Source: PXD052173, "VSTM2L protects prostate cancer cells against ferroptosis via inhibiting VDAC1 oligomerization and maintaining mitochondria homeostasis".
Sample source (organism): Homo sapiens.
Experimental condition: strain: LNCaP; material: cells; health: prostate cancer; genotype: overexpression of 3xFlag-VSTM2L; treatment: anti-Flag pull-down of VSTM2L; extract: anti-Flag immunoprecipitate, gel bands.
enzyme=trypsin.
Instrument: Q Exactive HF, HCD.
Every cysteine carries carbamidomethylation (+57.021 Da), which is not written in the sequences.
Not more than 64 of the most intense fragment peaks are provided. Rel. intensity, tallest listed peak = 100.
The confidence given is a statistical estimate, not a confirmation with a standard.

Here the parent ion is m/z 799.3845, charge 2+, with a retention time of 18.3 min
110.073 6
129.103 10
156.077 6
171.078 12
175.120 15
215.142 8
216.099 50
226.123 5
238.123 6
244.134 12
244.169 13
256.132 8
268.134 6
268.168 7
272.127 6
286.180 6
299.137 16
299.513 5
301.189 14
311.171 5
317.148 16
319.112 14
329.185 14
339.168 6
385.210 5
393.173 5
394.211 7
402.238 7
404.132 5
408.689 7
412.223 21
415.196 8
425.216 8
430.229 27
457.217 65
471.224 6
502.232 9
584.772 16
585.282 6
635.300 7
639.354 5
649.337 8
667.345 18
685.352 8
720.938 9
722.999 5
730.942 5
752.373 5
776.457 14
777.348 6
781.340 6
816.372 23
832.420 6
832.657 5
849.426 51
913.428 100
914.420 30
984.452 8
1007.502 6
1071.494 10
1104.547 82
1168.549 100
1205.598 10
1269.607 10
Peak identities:
int. P(+15.99)G 171.078
y1 175.120
int. LT 215.142
b3 216.099
int. PSA 256.132
int. ALT-H2O 268.168
int. ALT 286.180
a4 301.189
b4-H2O 311.171
b4 329.185
int. APP(+15.99)G 339.168
a5 402.238
b5-H2O 412.223
b5 430.229
y8²⁺ 457.217
y11²⁺ 584.772
y12²⁺ 635.300
b8-H2O 667.345
b8 685.352
y7 816.372
y8 913.428
y9 984.452
y10 1071.494
y11 1168.549
y12 1269.607
Rank 1: SGALTPSAPP(+15.99)GPEMNR
Confidence: low
Close rivals: SGALTPSAPPGPEM(+15.99)NR - low
These differ only in where the modification sits.
Taxon: Homo sapiens
Precursor neutral mass: 1596.754 Da